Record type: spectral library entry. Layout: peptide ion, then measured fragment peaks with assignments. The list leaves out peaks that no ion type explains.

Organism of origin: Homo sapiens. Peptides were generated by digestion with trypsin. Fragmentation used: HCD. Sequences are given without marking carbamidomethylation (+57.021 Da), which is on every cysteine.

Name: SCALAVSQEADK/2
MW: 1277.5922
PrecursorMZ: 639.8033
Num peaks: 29
101.0718 16 imm(Q)
102.0557 19 imm(E)
129.1028 63 y1-H2O
130.0868 24 y1-NH3
147.1132 49 y1
185.1294 9 internal AL
216.0973 11 internal SQ
220.0756 15 a2
232.0763 8 internal CA
248.0706 70 b2
256.1662 7 internal ALA
258.1469 9 internal AVS
315.1665 9 y3-H2O
319.1078 100 b3
333.1785 22 y3
345.1578 8 internal CAL
404.1978 8 a4
432.1914 15 b4
444.2143 11 y4-H2O
462.2222 15 y4
485.2212 7 b5-H2O
503.2274 13 b5
590.2779 10 y5
677.3118 68 y6
776.3797 56 y7
847.4196 83 y8
946.4341 9 b9
960.5032 40 y9
1031.5408 46 y10
Confidence: 0.99